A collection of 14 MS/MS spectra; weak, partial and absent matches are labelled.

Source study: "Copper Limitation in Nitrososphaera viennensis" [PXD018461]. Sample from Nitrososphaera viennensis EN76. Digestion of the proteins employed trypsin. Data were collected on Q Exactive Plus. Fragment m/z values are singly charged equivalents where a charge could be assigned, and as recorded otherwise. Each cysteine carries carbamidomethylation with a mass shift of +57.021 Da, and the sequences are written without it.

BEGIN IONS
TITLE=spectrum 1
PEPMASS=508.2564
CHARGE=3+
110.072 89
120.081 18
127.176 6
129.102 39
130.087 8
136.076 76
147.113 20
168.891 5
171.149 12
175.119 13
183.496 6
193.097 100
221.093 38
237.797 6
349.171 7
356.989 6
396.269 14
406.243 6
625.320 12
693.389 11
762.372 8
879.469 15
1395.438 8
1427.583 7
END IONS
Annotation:
mz,ion
193.097,a2+
110.072,imm. H
136.076,imm. Y
129.102,y1-H2O+
221.093,b2+
147.113,y1+
625.320,y5+
762.372,y6+
130.087,y1-NH3+
349.171,y3+
Proposed peptides:
* GYVVDNLHYISDK	0.90

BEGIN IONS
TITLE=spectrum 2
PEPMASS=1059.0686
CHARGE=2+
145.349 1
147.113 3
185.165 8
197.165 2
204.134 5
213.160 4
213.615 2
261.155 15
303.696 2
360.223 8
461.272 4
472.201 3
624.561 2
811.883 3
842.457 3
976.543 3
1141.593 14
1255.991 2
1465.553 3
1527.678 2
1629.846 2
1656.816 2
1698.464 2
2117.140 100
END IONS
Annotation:
mz,ion
261.155,y3+
1141.593,b10+
185.165,a2+
360.223,y4+
204.134,y2+
213.160,b2+
461.272,y5+
842.457,b7+
976.543,y10+
147.113,y1+
Proposed peptides:
* LVCALERAPMPSFALTVGGK	0.90

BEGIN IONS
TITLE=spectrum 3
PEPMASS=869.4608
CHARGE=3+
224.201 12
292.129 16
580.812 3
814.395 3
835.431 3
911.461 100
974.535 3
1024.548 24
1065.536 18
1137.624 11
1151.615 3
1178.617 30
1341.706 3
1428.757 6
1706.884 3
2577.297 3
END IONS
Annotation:
mz,ion
911.461,y7+
1178.617,b10+
1024.548,y8+
1065.536,b9+
292.129,internal-YQ
1137.624,y9+
1428.757,y11+
580.812,b10-H2O++
1151.615,y19-NH3++
814.395,y6+
1341.706,b11+
Proposed peptides:
* RMFISTVETIYQIIPYYEALR	0.90

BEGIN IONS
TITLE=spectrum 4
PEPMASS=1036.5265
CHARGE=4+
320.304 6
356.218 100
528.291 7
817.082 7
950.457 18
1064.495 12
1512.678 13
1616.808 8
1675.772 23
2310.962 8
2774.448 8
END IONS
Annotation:
mz,ion
356.218,b3+
1675.772,y14+
950.457,y8+
1512.678,y13+
1064.495,y9+
Proposed peptides:
* ILEIGTGSAAAATFFASIVKPEGHVYSFDVNPDFMEIAK	0.60

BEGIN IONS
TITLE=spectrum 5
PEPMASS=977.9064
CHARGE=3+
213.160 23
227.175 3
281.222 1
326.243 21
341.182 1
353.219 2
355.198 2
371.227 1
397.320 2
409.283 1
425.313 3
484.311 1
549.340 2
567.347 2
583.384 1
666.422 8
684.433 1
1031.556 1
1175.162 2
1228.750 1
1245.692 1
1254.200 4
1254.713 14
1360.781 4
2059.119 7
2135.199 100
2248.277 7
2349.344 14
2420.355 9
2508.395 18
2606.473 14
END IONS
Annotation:
mz,ion
2135.199,y19+
213.160,b2+
326.243,b3+
2349.344,y21+
2606.473,y24+
2420.355,y22+
666.422,y6+
2248.277,y20+
1254.200,y23++
227.175,internal-LL
425.313,b4+
397.320,a4+
1175.162,y21++
371.227,internal-LVSA
684.433,b7+
1228.750,y11-NH3+
1245.692,y23-NH3++
583.384,b6+
Proposed peptides:
* VLLVSATIPYELSSNVPINRVPPALLR	0.90

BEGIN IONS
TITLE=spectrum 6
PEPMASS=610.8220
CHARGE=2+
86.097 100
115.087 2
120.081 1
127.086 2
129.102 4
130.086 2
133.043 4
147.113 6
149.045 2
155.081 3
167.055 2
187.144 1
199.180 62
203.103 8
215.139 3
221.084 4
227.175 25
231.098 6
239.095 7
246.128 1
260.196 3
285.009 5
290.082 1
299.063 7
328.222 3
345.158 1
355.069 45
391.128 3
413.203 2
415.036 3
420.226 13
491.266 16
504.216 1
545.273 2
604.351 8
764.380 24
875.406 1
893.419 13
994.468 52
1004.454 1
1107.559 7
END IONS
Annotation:
mz,ion
86.097,imm. L/I
199.180,a2+
994.468,y8+
227.175,b2+
764.380,y6+
491.266,y4+
893.419,y7+
420.226,y3+
203.103,internal-TE-CO
604.351,y5+
1107.559,y9+
231.098,internal-TE
147.113,y1+
133.043,imm. C(cam)
129.102,y1-H2O+
391.128,internal-TEC
215.139,internal-LT
328.222,b3+
260.196,y2+
545.273,y9-H2O++
130.086,y1-NH3+
187.144,internal-LT-CO
345.158,internal-CIA
875.406,y7-H2O+
290.082,internal-EC
Proposed peptides:
* ILTECIACLK	0.99

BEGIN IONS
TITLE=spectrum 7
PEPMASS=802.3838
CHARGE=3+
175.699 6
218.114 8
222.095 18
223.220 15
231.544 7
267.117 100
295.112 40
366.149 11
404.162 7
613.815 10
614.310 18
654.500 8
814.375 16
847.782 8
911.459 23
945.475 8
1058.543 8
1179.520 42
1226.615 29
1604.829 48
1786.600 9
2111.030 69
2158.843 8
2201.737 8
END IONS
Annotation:
mz,ion
267.117,a2+
2111.030,y18+
1179.520,b10+
295.112,b2+
1226.615,y10+
911.459,y7+
366.149,b3+
613.815,y10++
1058.543,y8+
Proposed peptides:
* MYASMPNRLDPAFTRENYTK	0.90

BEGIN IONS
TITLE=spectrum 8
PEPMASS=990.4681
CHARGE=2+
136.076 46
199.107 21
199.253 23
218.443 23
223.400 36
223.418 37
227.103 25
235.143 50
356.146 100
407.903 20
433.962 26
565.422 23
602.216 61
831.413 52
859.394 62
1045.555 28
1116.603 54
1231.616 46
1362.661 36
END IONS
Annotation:
mz,ion
356.146,internal-PEE
859.394,y16++
602.216,internal-PEEMD
1116.603,y11+
831.413,y8+
235.143,a2+
136.076,imm. Y
1231.616,y12+
1362.661,y13+
1045.555,y10+
227.103,internal-PE
199.107,internal-PE-CO
Proposed peptides:
* YVPEEMDATIDVDGAQVK	0.90

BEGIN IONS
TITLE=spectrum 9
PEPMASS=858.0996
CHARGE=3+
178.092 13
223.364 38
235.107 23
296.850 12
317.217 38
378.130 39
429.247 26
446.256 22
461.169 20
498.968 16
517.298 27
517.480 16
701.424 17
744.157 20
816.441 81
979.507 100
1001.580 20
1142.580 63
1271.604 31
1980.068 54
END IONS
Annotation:
mz,ion
979.507,y9+
816.441,y8+
1142.580,y10+
1980.068,y17+
378.130,b3+
317.217,y3+
1271.604,y11+
517.298,y5+
235.107,a2+
446.256,y4+
461.169,b4-H2O+
701.424,y7+
Proposed peptides:
* FDDTNPLKEKLEYYDAIAEGLK	0.90

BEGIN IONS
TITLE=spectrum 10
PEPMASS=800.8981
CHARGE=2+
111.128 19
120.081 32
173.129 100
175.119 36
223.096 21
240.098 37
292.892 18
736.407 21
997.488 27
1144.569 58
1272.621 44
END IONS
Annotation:
mz,ion
173.129,a2+
1144.569,y8+
1272.621,y9+
175.119,y1+
120.081,imm. F
997.488,y7+
Proposed peptides:
* SLQQFFDQWVFR	0.90

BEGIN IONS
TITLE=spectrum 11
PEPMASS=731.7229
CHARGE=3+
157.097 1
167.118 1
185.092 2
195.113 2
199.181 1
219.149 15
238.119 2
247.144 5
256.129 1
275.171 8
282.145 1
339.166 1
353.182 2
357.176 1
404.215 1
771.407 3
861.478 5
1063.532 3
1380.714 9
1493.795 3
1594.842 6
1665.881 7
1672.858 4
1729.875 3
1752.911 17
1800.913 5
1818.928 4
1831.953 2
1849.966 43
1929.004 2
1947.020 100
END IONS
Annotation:
mz,ion
1947.020,y19+
1849.966,y18+
1752.911,y17+
219.149,a2+
1380.714,y13+
275.171,y3+
1665.881,y16+
1594.842,y15+
247.144,b2+
861.478,y8+
1063.532,y10+
1493.795,y14+
195.113,internal-PP
185.092,internal-PS
238.119,internal-PSA-H2O
353.182,internal-PPSA
1831.953,y18-H2O+
1929.004,y19-H2O+
282.145,internal-PPS
167.118,internal-PP-CO
256.129,internal-PSA
357.176,internal-PSAT
404.215,y4+
157.097,internal-PS-CO
Proposed peptides:
* FVPPSATLGFISDRTSLEGAK	0.99

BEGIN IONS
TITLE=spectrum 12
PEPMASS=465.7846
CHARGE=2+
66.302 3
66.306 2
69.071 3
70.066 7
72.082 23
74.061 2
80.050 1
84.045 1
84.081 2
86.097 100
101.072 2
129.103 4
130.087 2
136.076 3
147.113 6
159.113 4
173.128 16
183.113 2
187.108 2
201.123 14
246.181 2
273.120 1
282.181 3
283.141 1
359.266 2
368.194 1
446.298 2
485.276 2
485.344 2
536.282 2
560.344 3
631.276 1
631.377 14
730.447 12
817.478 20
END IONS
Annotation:
mz,ion
86.097,imm. L/I
72.082,imm. V
817.478,y8+
173.128,a2+
201.123,b2+
631.377,y6+
730.447,y7+
147.113,y1+
159.113,internal-SV-CO
129.103,y1-H2O+
282.181,b3-H2O+
560.344,y5+
446.298,y4+
84.081,imm. K-NH3
246.181,y2+
187.108,internal-SV
183.113,b2-H2O+
130.087,y1-NH3+
485.276,b5+
359.266,y3+
273.120,internal-ANS
Proposed peptides:
* ISVANSLVK	0.99

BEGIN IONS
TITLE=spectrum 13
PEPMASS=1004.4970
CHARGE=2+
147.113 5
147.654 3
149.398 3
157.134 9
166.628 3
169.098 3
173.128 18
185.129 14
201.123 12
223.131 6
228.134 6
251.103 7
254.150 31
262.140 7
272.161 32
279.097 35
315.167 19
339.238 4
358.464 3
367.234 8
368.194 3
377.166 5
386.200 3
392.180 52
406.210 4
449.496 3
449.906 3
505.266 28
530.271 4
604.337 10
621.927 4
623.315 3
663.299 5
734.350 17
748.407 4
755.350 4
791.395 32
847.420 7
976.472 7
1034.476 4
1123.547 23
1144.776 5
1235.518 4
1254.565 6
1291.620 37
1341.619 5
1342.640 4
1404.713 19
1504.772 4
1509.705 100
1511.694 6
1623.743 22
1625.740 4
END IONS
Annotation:
mz,ion
1509.705,y13+
272.161,b3+
254.150,b3-H2O+
1123.547,y9+
1623.743,y14+
315.167,internal-SIN
173.128,internal-LS-CO
734.350,y6+
185.129,b2+
201.123,internal-LS
157.134,a2+
367.234,b4-H2O+
847.420,y7+
976.472,y8+
228.134,internal-IN
1254.565,y10+
1341.619,y11+
147.113,y1+
406.210,y3+
755.350,y13++
169.098,internal-PA
Proposed peptides:
* ALSINPASMFELAQEMQK	0.99

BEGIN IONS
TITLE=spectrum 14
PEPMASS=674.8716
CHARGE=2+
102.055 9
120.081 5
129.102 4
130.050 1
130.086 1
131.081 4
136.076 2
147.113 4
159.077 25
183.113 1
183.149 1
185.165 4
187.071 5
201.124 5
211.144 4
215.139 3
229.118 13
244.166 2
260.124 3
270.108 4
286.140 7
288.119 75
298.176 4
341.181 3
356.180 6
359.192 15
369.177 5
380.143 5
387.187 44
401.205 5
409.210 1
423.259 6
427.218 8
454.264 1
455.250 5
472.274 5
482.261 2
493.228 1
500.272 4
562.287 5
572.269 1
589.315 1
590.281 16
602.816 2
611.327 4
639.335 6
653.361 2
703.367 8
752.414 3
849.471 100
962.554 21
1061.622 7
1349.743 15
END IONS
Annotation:
mz,ion
849.471,y7+
288.119,b3+
387.187,b4+
159.077,b2+
962.554,y8+
590.281,internal-PLSEY
359.192,a4+
229.118,internal-EV
102.055,imm. E
703.367,internal-PLSEYI
427.218,internal-PLSE
286.140,internal-GEV
1061.622,y9+
639.335,y5+
423.259,y3+
187.071,internal-GE
369.177,b4-H2O+
472.274,a5+
380.143,internal-SEY
201.124,internal-LS
131.081,a2+
129.102,y1-H2O+
147.113,y1+
298.176,internal-PLS
270.108,b3-H2O+
500.272,b5+
211.144,internal-IP
260.124,a3+
752.414,y6+
136.076,imm. Y
482.261,b5-H2O+
183.149,internal-IP-CO
130.086,y1-NH3+
493.228,internal-LSEY
183.113,internal-LS-H2O
Proposed peptides:
* TGEVIPLSEYIK	0.99